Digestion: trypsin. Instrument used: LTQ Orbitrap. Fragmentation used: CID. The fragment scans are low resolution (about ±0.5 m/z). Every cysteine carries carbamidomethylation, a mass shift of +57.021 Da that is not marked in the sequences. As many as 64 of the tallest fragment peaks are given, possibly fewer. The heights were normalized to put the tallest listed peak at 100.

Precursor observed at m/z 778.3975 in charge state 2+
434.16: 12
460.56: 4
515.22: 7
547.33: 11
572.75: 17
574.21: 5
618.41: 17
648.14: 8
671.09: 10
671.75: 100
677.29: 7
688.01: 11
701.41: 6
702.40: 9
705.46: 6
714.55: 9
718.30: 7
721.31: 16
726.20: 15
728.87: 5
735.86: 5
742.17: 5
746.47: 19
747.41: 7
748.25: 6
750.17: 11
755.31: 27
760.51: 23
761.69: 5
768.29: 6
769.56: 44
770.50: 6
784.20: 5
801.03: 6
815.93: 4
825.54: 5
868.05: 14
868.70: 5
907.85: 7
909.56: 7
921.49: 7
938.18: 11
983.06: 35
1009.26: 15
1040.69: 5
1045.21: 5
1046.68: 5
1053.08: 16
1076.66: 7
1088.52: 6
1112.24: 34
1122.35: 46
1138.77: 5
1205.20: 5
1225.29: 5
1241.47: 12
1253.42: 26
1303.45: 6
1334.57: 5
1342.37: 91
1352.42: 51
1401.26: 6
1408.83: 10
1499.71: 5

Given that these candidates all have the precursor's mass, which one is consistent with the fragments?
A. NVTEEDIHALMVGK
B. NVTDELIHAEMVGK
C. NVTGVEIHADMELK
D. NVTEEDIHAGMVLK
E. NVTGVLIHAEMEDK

A
Matched b and y ions by option: 20 for A, 10 for B, 6 for C, 15 for D and 6 for E.

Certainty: 0.99
Matched peaks:
| m/z | ion |
|---|---|
| 434.16 | y4+ |
| 547.33 | y5+ |
| 618.41 | y6+ or b11-H2O++ |
| 671.09 | b6-NH3+ |
| 671.75 | y12++ |
| 688.01 | b6+ |
| 721.31 | y13++ |
| 755.31 | y7+ |
| 769.56 | precursor-H2O++ |
| 784.20 | b7-NH3+ |
| 801.03 | b7+ |
| 868.05 | y8+ |
| 938.18 | b8+ |
| 983.06 | y9+ |
| 1009.26 | b9+ |
| 1112.24 | y10+ |
| 1122.35 | b10+ |
| 1241.47 | y11+ |
| 1253.42 | b11+ |
| 1334.57 | b12-H2O+ |
| 1342.37 | y12+ |
| 1352.42 | b12+ |